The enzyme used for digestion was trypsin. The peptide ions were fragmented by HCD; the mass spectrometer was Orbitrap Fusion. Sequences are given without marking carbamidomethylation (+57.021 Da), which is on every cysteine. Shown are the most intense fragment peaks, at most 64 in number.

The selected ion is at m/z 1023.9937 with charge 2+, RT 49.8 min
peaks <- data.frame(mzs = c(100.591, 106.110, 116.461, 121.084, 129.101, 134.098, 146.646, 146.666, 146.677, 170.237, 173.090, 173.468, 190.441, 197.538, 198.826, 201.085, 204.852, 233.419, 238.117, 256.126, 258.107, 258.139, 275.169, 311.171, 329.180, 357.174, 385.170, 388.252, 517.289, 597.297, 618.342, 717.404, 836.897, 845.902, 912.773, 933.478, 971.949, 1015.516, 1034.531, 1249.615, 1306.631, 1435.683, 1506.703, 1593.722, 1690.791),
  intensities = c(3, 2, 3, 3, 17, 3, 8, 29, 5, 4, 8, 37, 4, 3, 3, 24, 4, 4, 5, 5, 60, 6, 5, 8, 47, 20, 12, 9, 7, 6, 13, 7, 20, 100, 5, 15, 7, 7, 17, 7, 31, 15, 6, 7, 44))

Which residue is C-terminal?
Lysine, written K.

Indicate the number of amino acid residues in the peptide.
Length: 20 residues.

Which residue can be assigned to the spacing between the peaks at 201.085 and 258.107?
The match is glycine (G): gap 57.022, residue mass 57.021.

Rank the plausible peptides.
{"AEGVPSAEGSQTSEVTELQK": "99%"}

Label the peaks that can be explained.
129.101 (y(1)-H2O), 173.090 (a(2)), 201.085 (b(2)), 238.117 (int PSA-H2O), 256.126 (int PSA), 258.107 (b(3)), 258.139 (y(2)-NH3), 275.169 (y(2)), 329.180 (a(4)), 357.174 (b(4)), 385.170 (int PSAE), 388.252 (y(3)), 517.289 (y(4)), 618.342 (y(5)), 717.404 (y(6)), 836.897 (y(16)-H2O 2+), 845.902 (y(16) 2+), 933.478 (y(8)), 1034.531 (y(9)), 1249.615 (y(11)), 1306.631 (y(12)), 1435.683 (y(13)), 1506.703 (y(14)), 1593.722 (y(15)), 1690.791 (y(16))